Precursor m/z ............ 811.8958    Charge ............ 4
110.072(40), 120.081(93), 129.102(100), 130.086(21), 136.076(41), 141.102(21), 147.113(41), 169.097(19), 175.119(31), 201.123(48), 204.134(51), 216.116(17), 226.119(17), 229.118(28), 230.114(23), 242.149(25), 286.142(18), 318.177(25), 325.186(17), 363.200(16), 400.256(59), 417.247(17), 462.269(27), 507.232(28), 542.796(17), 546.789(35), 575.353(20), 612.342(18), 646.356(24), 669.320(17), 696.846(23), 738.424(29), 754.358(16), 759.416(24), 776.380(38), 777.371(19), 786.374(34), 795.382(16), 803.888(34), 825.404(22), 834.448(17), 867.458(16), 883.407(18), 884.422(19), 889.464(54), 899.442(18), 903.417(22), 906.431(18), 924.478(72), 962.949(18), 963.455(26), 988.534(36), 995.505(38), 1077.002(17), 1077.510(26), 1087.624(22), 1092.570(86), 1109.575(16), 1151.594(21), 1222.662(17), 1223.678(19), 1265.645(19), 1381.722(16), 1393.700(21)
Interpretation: SDKH[+57.0215]PPKNWGDTSVFGNLDPAGEYIVSTR
Reliability: 20%
Competing matches: [+57.0215]-SDKHPPKNWGDTSVFGNLDPAGEYIVSTR (10%); SD[+57.0215]KHPPKNWGDTSVFGNLDPAGEYIVSTR (5%)
Observed mass: 3243.554 Da
Fragment annotation (top candidate): 175.119 y1 +R, 363.200 y3 +ST, 462.269 y4 +V, 575.353 y5 +I, 738.424 y6 +Y, 867.458 y7 +E, 924.478 y8 +G, 995.505 y9 +A, 1092.570 y10 +P, 546.789 y10 2+, 754.358 b13 2+, 803.888 b14 2+ +V, 962.949 b17 2+ +FGN, 1077.002 b19 2+ +LD, 507.232 b4-H2O, 795.382 b14-NH3 2+, 226.119 internal PAG, 110.072 imm H, 120.081 imm F, 136.076 imm Y, 963.455 b17 2+ M+1, 1077.510 b19 2+ M+1

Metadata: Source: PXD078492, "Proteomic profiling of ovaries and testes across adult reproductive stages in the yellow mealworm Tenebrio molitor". Biological source: Tenebrio molitor. The study profiles the proteomes of adult yellow mealworm gonads to follow reproductive ageing. Ovaries and testes were taken from one eclosion cohort at 1, 20 and 50 days after eclosion: newly emerged adults, peak oviposition and post-peak. The sample: material: ovary; time: 1 days post-eclosion. enzyme=trypsin. Instrument: Q Exactive HF, HCD.